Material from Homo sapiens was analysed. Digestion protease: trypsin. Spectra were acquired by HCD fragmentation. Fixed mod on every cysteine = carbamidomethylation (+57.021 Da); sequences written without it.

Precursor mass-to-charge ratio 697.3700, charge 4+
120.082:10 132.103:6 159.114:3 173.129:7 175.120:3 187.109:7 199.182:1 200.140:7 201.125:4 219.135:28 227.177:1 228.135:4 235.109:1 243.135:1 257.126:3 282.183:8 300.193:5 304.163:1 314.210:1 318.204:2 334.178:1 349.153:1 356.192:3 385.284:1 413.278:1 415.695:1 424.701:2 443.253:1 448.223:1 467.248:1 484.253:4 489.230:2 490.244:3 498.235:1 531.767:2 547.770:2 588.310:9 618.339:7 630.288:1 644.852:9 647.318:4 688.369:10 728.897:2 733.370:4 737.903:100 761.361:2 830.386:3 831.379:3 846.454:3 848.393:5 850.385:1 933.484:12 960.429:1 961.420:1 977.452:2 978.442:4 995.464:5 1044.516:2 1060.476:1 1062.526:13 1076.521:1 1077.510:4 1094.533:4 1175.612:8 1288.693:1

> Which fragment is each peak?
175.120 = y(1), 304.163 = y(2), 490.244 = y(3), 618.339 = y(4), 733.370 = y(5), 846.454 = y(6), 933.484 = y(7), 467.248 = y(7)++, 1062.526 = y(8), 531.767 = y(8)++, 1175.612 = y(9), 588.310 = y(9)++, 1288.693 = y(10), 644.852 = y(10)++, 688.369 = y(11)++, 737.903 = y(12)++, 1044.516 = y(8)-H2O, 728.897 = y(12)-H2O++, 159.114 = int(VS-CO), 173.129 = int(LS-CO), 187.109 = int(VS), 199.182 = int(IL-CO), 201.125 = int(LS), 227.177 = int(IL), 243.135 = int(LE), 282.183 = int(VSI-H2O), 300.193 = int(VSI), 314.210 = int(SIL), 413.278 = int(VSIL), 443.253 = int(SILE), 120.082 = imm F

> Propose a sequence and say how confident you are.
RKMYEEFLSKVSILESLDKWER (0.90)